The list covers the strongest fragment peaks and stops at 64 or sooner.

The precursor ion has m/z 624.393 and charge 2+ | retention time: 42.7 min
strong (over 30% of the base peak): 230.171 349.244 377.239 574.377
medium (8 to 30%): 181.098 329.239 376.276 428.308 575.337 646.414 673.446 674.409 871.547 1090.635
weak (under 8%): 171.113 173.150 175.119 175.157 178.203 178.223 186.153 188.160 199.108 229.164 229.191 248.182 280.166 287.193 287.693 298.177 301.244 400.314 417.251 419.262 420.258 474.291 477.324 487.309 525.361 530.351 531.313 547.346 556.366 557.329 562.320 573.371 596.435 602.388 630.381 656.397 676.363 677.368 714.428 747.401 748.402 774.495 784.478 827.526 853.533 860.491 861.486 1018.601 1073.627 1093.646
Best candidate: [+229.1629]-FPTVPTK[+229.1629]
Probability: 0.99
Molecular formula: C54[13C]8H100N10[15N]2O14; Monoisotopic mass: 1246.7691 Da; Matched intensity: 72%; From protein: Myomesin-1 (Myom1, Q62234); Position in protein: 1223-1229; Observed mass: 1246.771 Da; Order not shown by the fragments: none
Peak annotations:
  171.113 int(PT-CO)
  181.098 int(PT-H2O)
  199.108 int(PT)
  230.171 intact tag
  280.166 int(PTV-H2O)
  298.177 int(PTV)
  349.244 a1+
  376.276 y1+
  377.239 b1+
  474.291 b2+
  477.324 y2+
  547.346 a3+
  556.366 y3-H2O+
  557.329 b3-H2O+
  574.377 y3+
  575.337 b3+
  646.414 a4+
  656.397 b4-H2O+
  673.446 y4+
  674.409 b4+
  774.495 y5+
  853.533 y6-H2O+
  871.547 y6+

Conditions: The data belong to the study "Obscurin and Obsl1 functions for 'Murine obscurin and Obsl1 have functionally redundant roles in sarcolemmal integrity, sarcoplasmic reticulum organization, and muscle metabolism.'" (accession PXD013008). Sample: Mus musculus. Recorded for this sample: run type: fraction series; material: soleus muscle. Digest: trypsin. Instrument and fragmentation method: LTQ Orbitrap Elite, HCD.